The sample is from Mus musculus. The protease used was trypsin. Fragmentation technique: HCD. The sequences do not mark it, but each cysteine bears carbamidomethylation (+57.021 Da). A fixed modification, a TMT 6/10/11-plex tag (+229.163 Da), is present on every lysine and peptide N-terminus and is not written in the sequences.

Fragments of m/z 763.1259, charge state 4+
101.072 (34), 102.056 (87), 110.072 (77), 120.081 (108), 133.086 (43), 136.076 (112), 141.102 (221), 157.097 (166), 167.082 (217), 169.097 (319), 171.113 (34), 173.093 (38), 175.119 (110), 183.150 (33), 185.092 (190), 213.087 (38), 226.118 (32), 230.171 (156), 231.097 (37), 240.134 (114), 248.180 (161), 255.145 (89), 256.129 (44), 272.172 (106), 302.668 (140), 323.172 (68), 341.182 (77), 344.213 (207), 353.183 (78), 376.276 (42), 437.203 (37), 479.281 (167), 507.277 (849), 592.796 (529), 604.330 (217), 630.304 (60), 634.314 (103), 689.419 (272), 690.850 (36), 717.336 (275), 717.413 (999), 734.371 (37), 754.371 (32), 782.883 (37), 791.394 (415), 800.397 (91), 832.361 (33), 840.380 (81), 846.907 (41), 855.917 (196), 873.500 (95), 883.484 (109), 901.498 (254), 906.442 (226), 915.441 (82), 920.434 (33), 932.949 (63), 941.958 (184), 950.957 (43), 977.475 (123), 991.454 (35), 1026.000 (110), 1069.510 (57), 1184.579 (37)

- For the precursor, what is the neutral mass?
  It comes to 3048.474 Da, via (m/z − 1.00728) × 4.

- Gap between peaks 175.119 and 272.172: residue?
  With a residue mass of 97.053, proline (P) matches the gap of 97.053.

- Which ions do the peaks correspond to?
  y1: 175.119
y2: 272.172
y5: 630.304
y6: 717.336
y7: 832.361
y10: 1184.579
y10²⁺: 592.796
y15²⁺: 840.380
b1: 344.213
b2: 507.277
b3: 604.330
b4: 717.413
b6: 901.498
y2-NH3: 255.145
y11-H3PO4²⁺: 634.314
y12-H3PO4²⁺: 690.850
y13-H3PO4²⁺: 734.371
y15-H3PO4²⁺: 791.394
y16-H3PO4²⁺: 855.917
y17-H3PO4²⁺: 906.442
y18-H3PO4²⁺: 941.958
y19-H3PO4²⁺: 977.475
y20-H3PO4²⁺: 1026.000
b6-H2O: 883.484
a2: 479.281
a4: 689.419
a6: 873.500
PA-CO internal: 141.102
PS-CO internal: 157.097
PS-H2O internal: 167.082
PA internal: 169.097
AT internal: 173.093
PS internal: 185.092
TE-H2O internal: 213.087
TE internal: 231.097
PAA internal: 240.134
SPA internal: 256.129
PAAT internal: 341.182
PSPA internal: 353.183
imm. E: 102.056
imm. Y: 136.076
tag ion: 230.171

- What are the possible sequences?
  NYPLPSPAATEGGSLT[Phospho]PVRDSPCTPR
ID confidence: near certain
Lower-ranked matches: none in contention

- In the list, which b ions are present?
  b1, b2, b3, b4 and b6.

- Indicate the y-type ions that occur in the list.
  y1, y2, y5, y6, y7, y10 and y15.